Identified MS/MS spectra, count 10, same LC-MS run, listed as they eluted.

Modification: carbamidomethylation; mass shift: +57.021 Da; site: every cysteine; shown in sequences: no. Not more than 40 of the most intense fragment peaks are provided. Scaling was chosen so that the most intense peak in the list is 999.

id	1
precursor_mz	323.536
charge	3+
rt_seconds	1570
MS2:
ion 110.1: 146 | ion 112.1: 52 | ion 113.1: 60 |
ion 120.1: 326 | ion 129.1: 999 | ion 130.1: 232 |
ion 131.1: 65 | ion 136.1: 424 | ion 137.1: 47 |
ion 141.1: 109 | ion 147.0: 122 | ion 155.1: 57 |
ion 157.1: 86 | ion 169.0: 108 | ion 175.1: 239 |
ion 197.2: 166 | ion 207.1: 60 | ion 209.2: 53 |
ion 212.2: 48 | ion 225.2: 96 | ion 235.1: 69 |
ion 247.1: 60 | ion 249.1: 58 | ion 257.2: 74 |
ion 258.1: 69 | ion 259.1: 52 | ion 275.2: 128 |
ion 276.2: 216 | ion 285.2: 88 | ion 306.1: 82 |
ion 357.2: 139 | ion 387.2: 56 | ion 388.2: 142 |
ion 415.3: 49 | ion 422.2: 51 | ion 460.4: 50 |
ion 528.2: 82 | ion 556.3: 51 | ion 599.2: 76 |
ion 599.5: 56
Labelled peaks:
m/z 147.0: y1 +K
m/z 275.2: y2 +K
m/z 422.2: y3 +F
m/z 247.1: y4++ +A
m/z 129.1: y1-H2O
m/z 257.2: y2-H2O
m/z 225.2: b2-NH3
m/z 387.2: b3-H2O
m/z 388.2: b3-NH3
m/z 120.1: imm(F)
m/z 136.1: imm(Y)
Sequence: KIYAAFKK
Est. probability: 99%
Next best: none close
Modified residues: none; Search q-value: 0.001; Order not shown by the fragments: K1-A4

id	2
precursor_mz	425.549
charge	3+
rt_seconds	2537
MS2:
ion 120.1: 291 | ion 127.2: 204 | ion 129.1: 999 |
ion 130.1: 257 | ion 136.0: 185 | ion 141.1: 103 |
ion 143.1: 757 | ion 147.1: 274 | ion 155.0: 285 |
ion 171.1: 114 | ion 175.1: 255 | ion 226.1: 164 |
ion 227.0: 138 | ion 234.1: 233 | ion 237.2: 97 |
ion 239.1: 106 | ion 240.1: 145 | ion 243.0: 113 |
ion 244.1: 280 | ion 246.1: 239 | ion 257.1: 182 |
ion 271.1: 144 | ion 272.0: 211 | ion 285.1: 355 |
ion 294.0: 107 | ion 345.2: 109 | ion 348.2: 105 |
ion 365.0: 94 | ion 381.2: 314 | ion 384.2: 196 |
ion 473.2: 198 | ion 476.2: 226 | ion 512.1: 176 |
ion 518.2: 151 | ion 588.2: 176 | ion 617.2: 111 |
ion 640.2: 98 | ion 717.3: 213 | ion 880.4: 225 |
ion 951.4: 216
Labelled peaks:
m/z 147.1: y1 +K
m/z 234.1: y2 +S
m/z 381.2: y3 +F
m/z 518.2: y4 +H
m/z 617.2: y5 +V
m/z 129.1: y1-H2O
m/z 271.1: b2-H2O
m/z 272.0: b2-NH3
m/z 384.2: b3-H2O
m/z 640.2: b5-H2O
m/z 512.1: b4-H2O or b8-H2O++
m/z 120.1: imm(F)
Sequence: QCIQQVHFSK
Est. probability: 99%
Next best: none close
Modified residues: only the fixed ones; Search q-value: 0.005; Order not shown by the fragments: Q1-Q5

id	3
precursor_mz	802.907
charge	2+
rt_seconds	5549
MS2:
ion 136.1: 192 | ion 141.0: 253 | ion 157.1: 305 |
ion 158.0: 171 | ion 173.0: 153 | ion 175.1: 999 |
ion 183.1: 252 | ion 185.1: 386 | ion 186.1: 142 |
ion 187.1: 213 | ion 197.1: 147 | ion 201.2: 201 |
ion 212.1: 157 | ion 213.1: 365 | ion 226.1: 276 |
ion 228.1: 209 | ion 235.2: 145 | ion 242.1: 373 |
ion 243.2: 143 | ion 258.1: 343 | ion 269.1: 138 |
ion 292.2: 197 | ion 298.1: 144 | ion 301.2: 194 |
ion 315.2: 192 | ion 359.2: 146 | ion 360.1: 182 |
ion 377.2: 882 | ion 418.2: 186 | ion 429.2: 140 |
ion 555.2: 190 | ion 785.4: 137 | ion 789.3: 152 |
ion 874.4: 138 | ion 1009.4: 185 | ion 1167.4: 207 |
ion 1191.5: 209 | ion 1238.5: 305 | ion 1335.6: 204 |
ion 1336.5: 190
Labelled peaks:
m/z 175.1: y1 +R
m/z 874.4: y8
m/z 1191.5: y11 +GME
m/z 242.1: b3 +GAL
m/z 157.1: y1-H2O
Sequence: GALATGMENSLQSAVR
Est. probability: 90%
Next best: none close
Modified residues: none; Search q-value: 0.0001; Order not shown by the fragments: G1-L3, A4-T5, G6-E8, N9-V15

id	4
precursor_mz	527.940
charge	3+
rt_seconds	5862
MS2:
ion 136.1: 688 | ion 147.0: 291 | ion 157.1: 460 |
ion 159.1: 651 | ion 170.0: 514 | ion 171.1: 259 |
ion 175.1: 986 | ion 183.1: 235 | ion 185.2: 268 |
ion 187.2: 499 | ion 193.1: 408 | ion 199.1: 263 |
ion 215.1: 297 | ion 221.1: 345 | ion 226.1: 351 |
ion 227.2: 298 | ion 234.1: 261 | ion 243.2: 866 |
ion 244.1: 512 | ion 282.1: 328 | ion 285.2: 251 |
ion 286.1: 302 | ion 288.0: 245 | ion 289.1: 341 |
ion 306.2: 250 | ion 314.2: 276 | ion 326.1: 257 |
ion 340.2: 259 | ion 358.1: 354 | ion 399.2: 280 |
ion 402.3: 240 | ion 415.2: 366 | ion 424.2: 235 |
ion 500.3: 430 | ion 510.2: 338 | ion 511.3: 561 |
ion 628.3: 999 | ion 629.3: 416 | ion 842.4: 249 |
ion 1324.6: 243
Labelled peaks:
m/z 175.1: y1 +R
m/z 402.3: y3 +KV
m/z 628.3: y5 +PE
m/z 842.4: y7 +TL
m/z 157.1: y1-H2O
m/z 306.2: a2 or b5++
m/z 136.1: imm(Y)
m/z 159.1: imm(W)
m/z 629.3: y5 13C
Sequence: WFGYGETLPEKVR
Est. probability: 85%
Next best: another sequence or form (confidence 15%)
Modified residues: none; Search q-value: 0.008; Order not shown by the fragments: W1-E6, T7-L8, P9-E10, K11-V12

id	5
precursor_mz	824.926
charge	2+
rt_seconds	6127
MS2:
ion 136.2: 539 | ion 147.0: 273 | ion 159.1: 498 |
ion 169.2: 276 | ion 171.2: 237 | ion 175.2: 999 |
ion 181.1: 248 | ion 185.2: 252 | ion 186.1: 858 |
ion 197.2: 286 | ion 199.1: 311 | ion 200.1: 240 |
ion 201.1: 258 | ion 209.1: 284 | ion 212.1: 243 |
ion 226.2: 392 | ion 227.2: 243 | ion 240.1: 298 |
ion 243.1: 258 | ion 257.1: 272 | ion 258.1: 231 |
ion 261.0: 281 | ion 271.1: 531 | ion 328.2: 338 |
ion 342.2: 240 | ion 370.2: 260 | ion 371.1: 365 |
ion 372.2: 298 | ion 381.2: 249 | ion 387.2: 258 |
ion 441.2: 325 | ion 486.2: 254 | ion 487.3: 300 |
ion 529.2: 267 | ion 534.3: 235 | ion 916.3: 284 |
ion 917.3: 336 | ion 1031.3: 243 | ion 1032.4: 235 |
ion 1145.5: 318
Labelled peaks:
m/z 175.2: y1 +R
m/z 916.3: y8
m/z 1031.3: y9 +D
m/z 387.2: y3-NH3
m/z 529.2: y5-NH3
m/z 261.0: b2-NH3
m/z 487.3: b4-H2O
m/z 159.1: imm(W)
Sequence: YNKVIDIWAAANDR
Est. probability: 90%
Next best: none close
Modified residues: none; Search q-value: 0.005; Order not shown by the fragments: Y1-I5, I7-D13

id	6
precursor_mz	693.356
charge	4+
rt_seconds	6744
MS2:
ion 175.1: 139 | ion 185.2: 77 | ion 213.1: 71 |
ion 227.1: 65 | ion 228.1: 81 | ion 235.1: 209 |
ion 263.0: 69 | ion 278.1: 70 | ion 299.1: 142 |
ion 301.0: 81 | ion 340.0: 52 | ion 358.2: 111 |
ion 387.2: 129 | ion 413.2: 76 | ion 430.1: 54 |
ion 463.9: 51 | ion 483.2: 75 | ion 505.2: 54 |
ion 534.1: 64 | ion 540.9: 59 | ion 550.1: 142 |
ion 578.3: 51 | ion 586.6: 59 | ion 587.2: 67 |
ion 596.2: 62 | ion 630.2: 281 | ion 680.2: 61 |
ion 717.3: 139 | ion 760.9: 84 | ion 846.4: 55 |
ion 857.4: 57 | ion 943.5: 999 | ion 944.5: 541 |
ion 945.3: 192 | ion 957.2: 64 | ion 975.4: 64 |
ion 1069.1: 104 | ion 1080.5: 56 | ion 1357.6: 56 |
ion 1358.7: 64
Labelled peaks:
m/z 175.1: y1 +R
m/z 586.6: y5
m/z 717.3: y6 +M
m/z 846.4: y7 +E
m/z 943.5: y8 +P
m/z 1080.5: y9 +H
m/z 540.9: y9++
m/z 1357.6: y12 +GGY
m/z 760.9: y13++ +Y
m/z 596.2: b5-NH3
m/z 944.5: y8 13C
Sequence: LKKENIDFVYYGGYHPEMGQILR
Est. probability: 90%
Next best: none close
Modified residues: none; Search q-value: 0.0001; Order not shown by the fragments: L1-Y10, G12-Y14, G19-L22

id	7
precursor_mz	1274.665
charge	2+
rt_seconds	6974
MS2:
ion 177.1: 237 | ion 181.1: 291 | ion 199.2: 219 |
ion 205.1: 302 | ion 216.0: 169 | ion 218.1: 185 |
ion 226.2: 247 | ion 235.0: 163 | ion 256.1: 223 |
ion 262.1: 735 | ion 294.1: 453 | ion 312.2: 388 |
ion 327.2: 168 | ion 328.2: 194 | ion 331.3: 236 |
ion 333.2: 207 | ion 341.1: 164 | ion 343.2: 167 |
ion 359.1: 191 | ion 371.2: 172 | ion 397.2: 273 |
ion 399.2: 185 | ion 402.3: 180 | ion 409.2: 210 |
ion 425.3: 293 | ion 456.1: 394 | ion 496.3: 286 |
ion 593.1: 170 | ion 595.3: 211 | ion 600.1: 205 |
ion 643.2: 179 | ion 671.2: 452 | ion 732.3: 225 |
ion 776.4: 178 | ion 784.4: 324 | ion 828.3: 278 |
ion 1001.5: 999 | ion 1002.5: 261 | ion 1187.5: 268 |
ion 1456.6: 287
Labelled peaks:
m/z 218.1: y2 +AK
m/z 331.3: y3 +I
m/z 402.3: y4 +A
m/z 776.4: y8
m/z 1001.5: y10 +PK
m/z 1456.6: y14
m/z 205.1: b2 +GF
m/z 262.1: b3 +G
m/z 595.3: b12++
m/z 343.2: b4-H2O
m/z 177.1: a2
m/z 333.2: a4
m/z 1002.5: y10 13C
Sequence: GFGVPTLIAVHPENDPKGEGMAIAK
Est. probability: 90%
Next best: none close
Modified residues: none; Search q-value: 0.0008; Order not shown by the fragments: G1-F2, V4-H11, E13-D15, P16-K17, G18-M21, A24-K25

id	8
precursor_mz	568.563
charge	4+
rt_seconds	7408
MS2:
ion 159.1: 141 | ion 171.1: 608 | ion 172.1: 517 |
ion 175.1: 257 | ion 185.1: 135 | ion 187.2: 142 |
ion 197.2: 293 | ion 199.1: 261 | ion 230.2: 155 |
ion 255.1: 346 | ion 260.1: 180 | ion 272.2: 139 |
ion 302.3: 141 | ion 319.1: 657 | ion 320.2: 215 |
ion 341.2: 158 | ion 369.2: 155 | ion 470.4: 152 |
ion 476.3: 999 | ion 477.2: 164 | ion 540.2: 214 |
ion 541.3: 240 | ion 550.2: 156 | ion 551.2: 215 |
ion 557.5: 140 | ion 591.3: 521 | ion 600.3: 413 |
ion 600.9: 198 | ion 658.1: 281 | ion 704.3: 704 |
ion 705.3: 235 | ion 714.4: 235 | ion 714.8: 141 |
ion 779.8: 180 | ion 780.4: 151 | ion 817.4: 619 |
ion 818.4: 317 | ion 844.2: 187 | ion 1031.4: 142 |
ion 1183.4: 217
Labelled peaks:
m/z 175.1: y1 +R
m/z 187.2: y3++ +PT
m/z 600.3: y10++
m/z 658.1: y11++ +D
m/z 714.4: y12++ +L
m/z 779.8: y13++ +M
m/z 199.1: b2 +VV
m/z 171.1: a2
m/z 844.2: y14++ or b8
Sequence: VVITATQMLDSMIKNPRPTR
Est. probability: 90%
Next best: none close
Modified residues: none; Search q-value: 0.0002; Order not shown by the fragments: I3-Q7, S11-R17, P18-T19

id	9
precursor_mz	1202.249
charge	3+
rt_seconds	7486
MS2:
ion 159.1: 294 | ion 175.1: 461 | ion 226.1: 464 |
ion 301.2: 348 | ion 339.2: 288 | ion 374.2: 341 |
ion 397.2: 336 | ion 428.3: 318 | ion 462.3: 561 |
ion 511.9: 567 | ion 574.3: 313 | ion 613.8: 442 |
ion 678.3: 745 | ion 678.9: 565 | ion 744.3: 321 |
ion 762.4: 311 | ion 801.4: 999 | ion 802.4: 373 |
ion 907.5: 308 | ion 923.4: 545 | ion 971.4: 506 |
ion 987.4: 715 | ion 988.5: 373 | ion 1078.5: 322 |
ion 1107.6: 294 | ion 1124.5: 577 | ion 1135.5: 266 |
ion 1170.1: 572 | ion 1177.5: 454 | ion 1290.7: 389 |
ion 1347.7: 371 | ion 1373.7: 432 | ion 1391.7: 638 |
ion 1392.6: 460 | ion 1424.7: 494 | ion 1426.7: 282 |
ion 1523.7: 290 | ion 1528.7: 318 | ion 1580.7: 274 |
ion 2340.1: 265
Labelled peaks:
m/z 175.1: y1 +R
m/z 374.2: y3 +QA
m/z 574.3: y5 +AE
m/z 744.3: y7 +GL
m/z 801.4: y8 +G
m/z 987.4: y9 +W
m/z 1124.5: y10 +H
m/z 1424.7: y13 +GEN
m/z 1523.7: y14 +V
m/z 762.4: y14++
m/z 1580.7: y15 +G
m/z 678.3: b12++
m/z 1107.6: y10-NH3
m/z 1426.7: a13
m/z 613.8: b11++ or b17+++
m/z 159.1: imm(W)
m/z 802.4: y8 13C
m/z 988.5: y9 13C
Sequence: TSEDPRFHAGQEVLLTGWGVGENHWGGLAEQAR
Est. probability: 90%
Next best: none close
Modified residues: none; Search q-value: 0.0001; Order not shown by the fragments: T1-E12, V13-W18, G21-N23, G27-L28, A29-E30, Q31-A32

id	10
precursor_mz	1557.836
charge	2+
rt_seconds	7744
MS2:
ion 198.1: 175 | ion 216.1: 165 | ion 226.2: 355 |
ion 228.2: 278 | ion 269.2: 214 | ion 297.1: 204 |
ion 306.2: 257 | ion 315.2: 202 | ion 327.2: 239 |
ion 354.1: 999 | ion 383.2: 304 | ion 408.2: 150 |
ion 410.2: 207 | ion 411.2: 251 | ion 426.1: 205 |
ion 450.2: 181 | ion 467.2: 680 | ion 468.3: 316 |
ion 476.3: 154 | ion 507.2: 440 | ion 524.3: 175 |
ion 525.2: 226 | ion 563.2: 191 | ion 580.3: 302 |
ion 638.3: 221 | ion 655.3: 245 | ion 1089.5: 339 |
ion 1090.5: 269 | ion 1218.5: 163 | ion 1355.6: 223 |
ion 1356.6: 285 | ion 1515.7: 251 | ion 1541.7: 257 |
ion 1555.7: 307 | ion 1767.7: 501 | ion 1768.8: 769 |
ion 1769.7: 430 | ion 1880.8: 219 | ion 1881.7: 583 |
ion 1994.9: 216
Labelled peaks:
m/z 306.2: y2 +MR
m/z 1089.5: y10
m/z 1218.5: y11 +E
m/z 1355.6: y12 +H
m/z 1555.7: y14 +TV
m/z 1767.7: y16 +PD
m/z 1880.8: y17 +L
m/z 216.1: b3 +GGT
m/z 315.2: b4 +V
m/z 655.3: b7 +LNI
m/z 198.1: b3-H2O
m/z 297.1: b4-H2O
m/z 410.2: b5-H2O
m/z 411.2: b5-NH3
m/z 524.3: b6-H2O
m/z 525.2: b6-NH3
m/z 638.3: b7-NH3
m/z 1541.7: b15-H2O
m/z 1090.5: y10 13C
Sequence: GGTVLNIPQQLILPDTVHEGIVINSAEMR
Est. probability: 90%
Next best: none close
Modified residues: none; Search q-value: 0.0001; Order not shown by the fragments: G1-T3, L5-I7, P8-I12, P14-D15, T16-V17, G20-E27, M28-R29

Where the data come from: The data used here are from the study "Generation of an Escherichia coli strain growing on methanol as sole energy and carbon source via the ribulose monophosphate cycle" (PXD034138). The origin of the sample is Escherichia coli. Sample conditions: material: cells. Proteins were digested with trypsin. Analysis was carried out on Orbitrap Fusion Lumos. Fragment masses are of low resolution, good to about 0.5 m/z.